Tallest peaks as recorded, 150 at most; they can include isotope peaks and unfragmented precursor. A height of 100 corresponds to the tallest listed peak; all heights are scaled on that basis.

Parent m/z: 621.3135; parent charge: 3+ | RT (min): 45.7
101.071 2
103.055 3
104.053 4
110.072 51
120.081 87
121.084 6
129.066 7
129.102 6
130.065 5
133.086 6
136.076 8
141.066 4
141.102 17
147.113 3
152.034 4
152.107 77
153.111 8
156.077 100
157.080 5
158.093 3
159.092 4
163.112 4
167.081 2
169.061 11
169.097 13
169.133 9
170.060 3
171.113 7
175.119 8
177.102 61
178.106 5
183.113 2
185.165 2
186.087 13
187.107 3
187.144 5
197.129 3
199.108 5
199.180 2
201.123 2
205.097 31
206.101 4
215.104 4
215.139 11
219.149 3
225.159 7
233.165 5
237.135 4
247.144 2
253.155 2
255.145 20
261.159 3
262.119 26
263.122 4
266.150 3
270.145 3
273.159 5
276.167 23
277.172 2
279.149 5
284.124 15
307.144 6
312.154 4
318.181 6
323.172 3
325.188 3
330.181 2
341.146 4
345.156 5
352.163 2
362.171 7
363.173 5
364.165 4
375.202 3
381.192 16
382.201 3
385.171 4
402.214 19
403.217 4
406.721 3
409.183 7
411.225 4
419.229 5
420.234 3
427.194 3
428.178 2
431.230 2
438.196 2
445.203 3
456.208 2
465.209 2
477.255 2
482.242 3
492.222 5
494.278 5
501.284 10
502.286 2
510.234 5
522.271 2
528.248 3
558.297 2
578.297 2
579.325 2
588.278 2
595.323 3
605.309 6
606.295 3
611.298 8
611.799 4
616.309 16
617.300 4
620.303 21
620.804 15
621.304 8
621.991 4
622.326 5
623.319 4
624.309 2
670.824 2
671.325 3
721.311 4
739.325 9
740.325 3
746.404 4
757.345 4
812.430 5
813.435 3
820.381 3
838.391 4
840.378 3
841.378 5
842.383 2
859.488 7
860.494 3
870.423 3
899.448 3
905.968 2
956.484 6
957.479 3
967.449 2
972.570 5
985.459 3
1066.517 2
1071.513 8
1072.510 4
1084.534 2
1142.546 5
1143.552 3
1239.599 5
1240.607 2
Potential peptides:
- GFGFITPADGSK(cr)DVFVH (fairly high)
Modifications: crotonylation on K12 | Calculated mass: 1860.9046 Da | Mass error: +7.5 ppm | Matched intensity: 61% | Species: Escherichia coli | Measured neutral mass: 1860.919 Da | Specificity: one end was not made by the enzyme | Order not shown by the fragments: G1-F2, G10-S11
Marked peaks:
110.07	imm H
120.08	imm F
121.08	imm F isotope
141.10	internal-PA-CO
156.08	y1
157.08	y1 isotope
169.10	internal-PA
171.11	internal-TP-CO
177.10	a2
178.11	a2 isotope
187.11	internal-DV-CO
187.14	internal-IT-CO
197.13	internal-IT-H2O
199.11	internal-TP
205.10	b2
206.10	b2 isotope
215.10	internal-DV
215.14	internal-IT
219.15	internal-VF-CO
233.17	internal-FI-CO
237.14	y2-H2O
247.14	internal-VF
255.15	y2
261.16	internal-FI
262.12	b3
263.12	b3 isotope
270.15	internal-TPA
284.12	internal-PAD
312.15	internal-K(cr)D
318.18	internal-GFI
341.15	internal-PADG
352.16	internal-FGF
362.17	internal-DVF
381.19	a4
385.17	internal-TPAD
402.21	y3
403.22	y3 isotope
406.72	y6++
409.18	b4
411.23	internal-K(cr)DV
419.23	internal-GFIT
420.23	internal-GFIT isotope
428.18	internal-PADGS
456.21	internal-DGSK(cr)
494.28	a5
501.28	y4
502.29	y4 isotope
522.27	b5
595.32	a6
605.31	b6-H2O
611.30	y11-H2O++
611.80	y11-H2O++ isotope
616.31	y5
623.32	b6
670.82	y12++
671.33	y12++ isotope
812.43	y6
813.44	y6 isotope
956.48	y8
957.48	y8 isotope
1071.51	y9
1072.51	y9 isotope
1142.55	y10
1143.55	y10 isotope
1239.60	y11
1240.61	y11 isotope

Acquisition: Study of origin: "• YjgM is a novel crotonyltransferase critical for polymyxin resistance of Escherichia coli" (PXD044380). Sample origin: Escherichia coli. Sample details: material: whole-cell protein; genotype: wild type; extract: crotonyl-lysine peptide enrichment. The enzyme used for digestion was trypsin. The measurements used Q Exactive as the mass spectrometer and HCD for fragmentation.